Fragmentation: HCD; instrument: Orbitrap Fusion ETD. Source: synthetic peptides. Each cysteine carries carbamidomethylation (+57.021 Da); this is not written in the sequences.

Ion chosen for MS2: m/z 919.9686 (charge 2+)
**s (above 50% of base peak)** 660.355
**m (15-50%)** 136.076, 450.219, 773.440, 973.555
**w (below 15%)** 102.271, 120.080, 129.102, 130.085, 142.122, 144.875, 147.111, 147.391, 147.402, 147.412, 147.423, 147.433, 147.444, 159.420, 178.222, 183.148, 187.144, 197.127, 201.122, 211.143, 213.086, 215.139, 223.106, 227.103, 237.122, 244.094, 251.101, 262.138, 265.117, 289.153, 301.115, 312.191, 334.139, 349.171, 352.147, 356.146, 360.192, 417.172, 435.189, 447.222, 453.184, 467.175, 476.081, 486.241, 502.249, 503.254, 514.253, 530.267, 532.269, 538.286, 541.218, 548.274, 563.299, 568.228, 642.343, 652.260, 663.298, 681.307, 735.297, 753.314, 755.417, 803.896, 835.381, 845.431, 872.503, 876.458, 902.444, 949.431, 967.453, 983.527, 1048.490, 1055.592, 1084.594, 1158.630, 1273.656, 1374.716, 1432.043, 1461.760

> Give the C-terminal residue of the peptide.
Lysine, K.

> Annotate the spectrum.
{"y1-H2O+": 129.10, "y1-NH3+": 130.09, "imm Y": 136.08, "y1+": 147.11, "int. LP-CO": 183.15, "a2+": 187.14, "b2-H2O+": 197.13, "int. TV": 201.12, "int. LP": 211.14, "b2+": 215.14, "int. YS-CO": 223.11, "int. TY-CO": 237.12, "int. YS": 251.10, "y2+": 262.14, "int. TY": 265.12, "int. DGQ": 301.12, "int. PLT": 312.19, "int. TYS-H2O": 334.14, "y3+": 349.17, "int. TYS": 352.15, "b3-H2O+": 360.19, "b4-H2O+": 447.22, "y4+": 450.22, "int. YSTD": 467.18, "int. PLTSD": 514.25, "b5-H2O+": 548.27, "y5+": 563.30, "y6-H2O+": 642.34, "y6+": 660.36, "b6-H2O+": 663.30, "b6+": 681.31, "y7-H2O+": 755.42, "y7+": 773.44, "y15-H2O++": 803.90, "y8+": 872.50, "b9-H2O+": 949.43, "b9+": 967.45, "y9+": 973.56, "b10-H2O+": 1048.49, "y10-NH3+": 1084.59, "y11+": 1158.63, "y12+": 1273.66, "y13+": 1374.72, "y14+": 1461.76}

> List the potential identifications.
{"ITYSTDGQTVLPLTSDK": "probable, 90%"}

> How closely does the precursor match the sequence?
Theory gives m/z 919.9727; the error is then -4.5 ppm.